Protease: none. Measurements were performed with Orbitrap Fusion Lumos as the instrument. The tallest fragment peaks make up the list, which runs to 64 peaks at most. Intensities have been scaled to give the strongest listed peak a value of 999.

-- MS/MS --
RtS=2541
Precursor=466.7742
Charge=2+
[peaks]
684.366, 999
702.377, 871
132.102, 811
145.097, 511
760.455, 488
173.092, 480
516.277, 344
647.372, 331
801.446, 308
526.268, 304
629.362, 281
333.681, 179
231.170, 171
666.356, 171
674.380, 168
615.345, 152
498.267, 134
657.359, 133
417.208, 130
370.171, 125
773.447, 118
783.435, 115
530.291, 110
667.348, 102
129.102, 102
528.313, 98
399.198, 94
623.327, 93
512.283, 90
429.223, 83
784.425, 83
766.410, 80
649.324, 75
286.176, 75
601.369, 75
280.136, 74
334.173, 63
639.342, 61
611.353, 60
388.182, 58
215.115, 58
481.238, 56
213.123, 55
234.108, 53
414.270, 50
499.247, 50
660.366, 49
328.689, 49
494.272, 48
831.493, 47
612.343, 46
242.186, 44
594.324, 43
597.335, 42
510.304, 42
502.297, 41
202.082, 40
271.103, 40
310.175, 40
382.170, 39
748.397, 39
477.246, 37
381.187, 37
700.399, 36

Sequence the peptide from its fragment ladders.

Precursor record: m/z 466.7742 | charge 2+ | neutral mass 931.534 Da.

Reading from the C-terminal end, the y series starts at water plus a proton (19.018):
y1 132.102: +113.084 = L/I
y2 231.170: +99.068 = V
y(n) 647.372: +416.202 = an unresolved gap
y(n) 760.455: +113.083 = L/I
y(n) 831.493: +71.038 = A
From the end of the y ladder to the whole peptide (MH+): 101.05 = T

b ladder as read from the N-terminus, with a proton (1.007) as the base:
b2 173.092: +172.085 = a gap, perhaps A + T
b3 286.176: +113.084 = L/I
b4 414.270: +128.094 = K
b5 528.313: +114.043 = N
b6 615.345: +87.032 = S
b7 702.377: +87.032 = S
b8 801.446: +99.069 = V
Between the last b ion and the whole peptide (MH+ - H2O): 113.08 = L/I

Matched peptide: TAIKNSSVL. Calculated mass: 931.534 Da. The ladders do not distinguish L from I.

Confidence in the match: 99%
Annotated peaks: y1 (132.102), y2 (231.170), y6 (647.372), y7 (760.455), y8 (831.493), b2 (173.092), b3 (286.176), b4 (414.270), b5 (528.313), b6 (615.345), b7 (702.377), b8 (801.446), y6-18 (629.362), b5-18 (510.304), b6-18 (597.335), b7-18 (684.366), b8-18 (783.435), b8-17 (784.425), a2 (145.097), a7 (674.380), a8 (773.447), internal NS (202.082), internal IK (242.186), internal NSSV (388.182), internal KNSS (417.208)